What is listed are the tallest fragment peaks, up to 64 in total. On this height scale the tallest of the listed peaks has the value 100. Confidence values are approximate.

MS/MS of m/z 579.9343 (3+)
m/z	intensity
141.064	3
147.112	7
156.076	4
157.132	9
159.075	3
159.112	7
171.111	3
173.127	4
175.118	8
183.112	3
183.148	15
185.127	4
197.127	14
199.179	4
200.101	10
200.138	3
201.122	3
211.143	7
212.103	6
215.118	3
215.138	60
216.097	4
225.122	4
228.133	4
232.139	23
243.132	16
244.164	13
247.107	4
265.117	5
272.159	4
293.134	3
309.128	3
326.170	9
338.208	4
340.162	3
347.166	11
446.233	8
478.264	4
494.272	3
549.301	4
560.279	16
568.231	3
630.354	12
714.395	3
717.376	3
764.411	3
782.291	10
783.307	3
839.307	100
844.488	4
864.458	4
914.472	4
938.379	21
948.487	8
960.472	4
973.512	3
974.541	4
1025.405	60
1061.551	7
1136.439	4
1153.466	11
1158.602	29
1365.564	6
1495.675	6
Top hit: EILGTAQSVGC[Cysteinyl]NVDGR (probable, 90%)
Calculated monoisotopic mass: 1736.7822 Da; Intensity explained: 62%; Protein match: Large ribosomal subunit protein uL11 (RPL12, P30050); Neutral mass: 1736.781 Da; Order not fixed by the main ion series: E1-I2, L3-A6
Peaks accounted for:
- GT-18 internal, 141.064
- GT internal, 159.075
- LG internal, 171.111
- y1, 175.118
- AQ internal, 200.101
- a2, 215.138
- QS internal, 216.097
- b2-18, 225.122
- y2, 232.139
- b2, 243.132
- LGT internal, 272.159
- b3-18, 338.208
- y3, 347.166
- y4, 446.233
- y5, 560.279
- y10-18^2, 568.231
- y6, 782.291
- y7, 839.307
- y8, 938.379
- y9, 1025.405
- y10-17, 1136.439
- y10, 1153.466
- y13-17, 1365.564
- y14, 1495.675

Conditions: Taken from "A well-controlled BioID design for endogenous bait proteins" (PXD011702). Organism of origin: Homo sapiens. Sample details: strain: HCT116; material: cells; treatment: doxorubicin and biotin; dose: doxorubicin 1 µM; biotin 50 µM; time: 24 h; medium: McCoy's 5A with dialyzed FBS; extract: streptavidin enrichment of biotinylated proteins. Proteins were proteolysed with trypsin. Which instrument? Q Exactive. Multiply charged fragments may be listed at their singly charged m/z, since the data were charge-deconvoluted.